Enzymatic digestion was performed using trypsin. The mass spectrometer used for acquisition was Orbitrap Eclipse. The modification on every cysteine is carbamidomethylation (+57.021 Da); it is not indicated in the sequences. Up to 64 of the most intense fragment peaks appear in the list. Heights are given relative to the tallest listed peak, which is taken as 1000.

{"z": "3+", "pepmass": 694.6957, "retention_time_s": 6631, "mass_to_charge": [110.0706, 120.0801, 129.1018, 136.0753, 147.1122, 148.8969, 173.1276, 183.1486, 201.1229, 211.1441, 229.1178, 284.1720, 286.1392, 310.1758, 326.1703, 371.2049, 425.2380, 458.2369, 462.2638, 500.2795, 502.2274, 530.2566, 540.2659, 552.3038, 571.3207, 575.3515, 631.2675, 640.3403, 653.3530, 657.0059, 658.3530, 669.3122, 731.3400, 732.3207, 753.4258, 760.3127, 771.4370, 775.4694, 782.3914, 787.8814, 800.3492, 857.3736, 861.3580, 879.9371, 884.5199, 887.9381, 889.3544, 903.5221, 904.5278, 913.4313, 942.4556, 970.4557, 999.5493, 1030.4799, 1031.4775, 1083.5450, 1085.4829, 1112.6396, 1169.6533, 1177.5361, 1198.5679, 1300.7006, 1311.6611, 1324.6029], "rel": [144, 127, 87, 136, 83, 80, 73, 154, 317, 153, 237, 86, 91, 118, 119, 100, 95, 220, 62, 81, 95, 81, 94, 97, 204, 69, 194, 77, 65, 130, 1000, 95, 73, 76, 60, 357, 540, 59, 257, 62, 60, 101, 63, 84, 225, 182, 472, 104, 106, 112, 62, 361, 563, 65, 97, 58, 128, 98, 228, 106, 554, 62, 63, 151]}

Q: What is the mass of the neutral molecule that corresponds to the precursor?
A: In daltons, 2081.065, from (m/z − 1.00728) × 3.

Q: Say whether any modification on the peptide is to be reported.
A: No, none.

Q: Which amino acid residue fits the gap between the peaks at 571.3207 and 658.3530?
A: For a gap of 87.0323, the match is serine (S), with residue mass 87.0320.

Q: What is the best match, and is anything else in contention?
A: {"LPIDVDEMGIDLLSLSSHK": "almost certain, 99%"}

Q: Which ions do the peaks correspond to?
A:
- 110.07: immonium H
- 129.10: y1-H2O
- 147.11: y1
- 173.13: internal LS-CO
- 183.15: a2
- 201.12: internal LS
- 211.14: b2
- 229.12: internal ID
- 284.17: y2
- 286.14: internal GID
- 326.17: internal PID
- 371.20: y3
- 425.24: internal PIDV
- 458.24: y4
- 500.28: y9 2+
- 540.27: internal PIDVD
- 571.32: y5
- 640.34: y6-H2O
- 653.35: b6
- 657.01: y18 3+
- 658.35: y6
- 669.31: internal PIDVDE
- 753.43: y7-H2O
- 771.44: y7
- 782.39: b7
- 879.94: y16 2+
- 884.52: y8
- 913.43: b8
- 942.46: a9
- 970.46: b9
- 999.55: y9
- 1083.55: b10
- 1112.64: y10
- 1169.65: y11
- 1198.57: b11
- 1300.70: y12
- 1311.66: b12